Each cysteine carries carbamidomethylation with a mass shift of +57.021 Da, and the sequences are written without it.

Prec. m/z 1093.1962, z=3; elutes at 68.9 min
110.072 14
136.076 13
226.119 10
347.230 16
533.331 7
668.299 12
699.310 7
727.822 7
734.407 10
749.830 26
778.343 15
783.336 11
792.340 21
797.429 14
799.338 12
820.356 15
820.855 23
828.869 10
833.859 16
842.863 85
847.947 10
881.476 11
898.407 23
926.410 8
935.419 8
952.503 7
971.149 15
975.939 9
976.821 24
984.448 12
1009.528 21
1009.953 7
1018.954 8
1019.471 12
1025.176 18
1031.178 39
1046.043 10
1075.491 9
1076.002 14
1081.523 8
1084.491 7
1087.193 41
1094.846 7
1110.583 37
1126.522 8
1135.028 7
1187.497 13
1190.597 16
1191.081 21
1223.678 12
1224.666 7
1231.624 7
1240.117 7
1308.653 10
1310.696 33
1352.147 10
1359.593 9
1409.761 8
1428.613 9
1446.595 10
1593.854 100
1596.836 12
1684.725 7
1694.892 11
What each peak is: y3 347.230 | y5 533.331 | y7 734.407 | y8 881.476 | y9 952.503 | y10 1009.528 | y11 1110.583 | y12 1223.678 | y13 1310.696 | y14 1409.761 | y16 1593.854 | y16++ 797.429 | y17 1694.892 | y17++ 847.947 | y21++ 1046.043 | y24++ 1190.597 | y25++ 1240.117 | y26++ 1308.653 | y29+++ 976.821 | y30+++ 1031.178 | b7 799.338 | b8 898.407 | b11 1187.497 | b13 1359.593 | b15++ 792.340 | b16 1684.725 | b16++ 842.863 | b19++ 984.448 | b21++ 1084.491 | b22++ 1135.028 | y25-NH3++ 1231.624 | b14-H2O 1428.613 | b15-H2O++ 783.336 | b16-H2O++ 833.859 | b19-NH3++ 975.939 | b20-H2O++ 1018.954 | b21-H2O++ 1075.491 | b22-NH3++ 1126.522 | precursor-H2O+++ 1087.193 | internal-PQ 226.119 | H immonium 110.072 | Y immonium 136.076
ID: ADYPQSHVSSDTASHTPSVSITGAFSNSVSLK
Confidence in the match: firm
Close rivals: none found
Mods: none
Chemical formula: C140H217N39O52
Theoretical neutral mass: 3276.5535 Da
Mass error: +4.1 ppm
Intensity explained: 74%
Bonds covered: 19 of 31
Protein's organism: Homo sapiens
Order not fixed by the main ion series: A1-D2, P4-S6, S9-D11, T12-A13, S14-H15, P17-S18, S26-N27, S28-V29, S30-K32

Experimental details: Origin (species): Homo sapiens. For digestion, trypsin was used. Fragmented using HCD.